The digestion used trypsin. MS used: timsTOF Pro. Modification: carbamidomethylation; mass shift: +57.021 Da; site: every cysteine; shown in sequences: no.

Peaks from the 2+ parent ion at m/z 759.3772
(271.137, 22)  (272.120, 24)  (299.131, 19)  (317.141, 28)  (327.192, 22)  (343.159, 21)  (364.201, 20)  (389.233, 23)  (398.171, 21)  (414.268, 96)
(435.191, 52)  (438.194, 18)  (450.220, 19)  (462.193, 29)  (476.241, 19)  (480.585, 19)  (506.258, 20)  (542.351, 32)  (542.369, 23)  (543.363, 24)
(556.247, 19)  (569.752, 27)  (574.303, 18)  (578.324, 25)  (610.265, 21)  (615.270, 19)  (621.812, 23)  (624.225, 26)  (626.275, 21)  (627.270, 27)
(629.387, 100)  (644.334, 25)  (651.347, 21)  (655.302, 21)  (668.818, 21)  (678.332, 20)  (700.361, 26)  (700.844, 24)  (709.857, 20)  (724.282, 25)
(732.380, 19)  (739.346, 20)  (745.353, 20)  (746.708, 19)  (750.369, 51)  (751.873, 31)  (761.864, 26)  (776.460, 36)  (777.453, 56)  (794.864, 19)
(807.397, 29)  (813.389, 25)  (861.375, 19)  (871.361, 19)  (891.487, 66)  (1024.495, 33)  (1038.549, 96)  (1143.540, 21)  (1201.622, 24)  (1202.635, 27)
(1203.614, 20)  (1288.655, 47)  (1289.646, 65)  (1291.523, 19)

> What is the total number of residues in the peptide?
Length: 13 residues.

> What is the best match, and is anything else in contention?
TQSYFDFSKPGIK 99%

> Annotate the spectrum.
299.131 -> b3-H2O; 317.141 -> b3; 414.268 -> y4; 462.193 -> b4-H2O; 542.369 -> y5; 627.270 -> b5; 629.387 -> y6; 700.361 -> y12-NH3++; 724.282 -> b6-H2O; 750.369 -> p-H2O++; 776.460 -> y7; 871.361 -> b7-H2O; 891.487 -> y8; 1038.549 -> y9; 1201.622 -> y10; 1202.635 -> y10 isotope; 1288.655 -> y11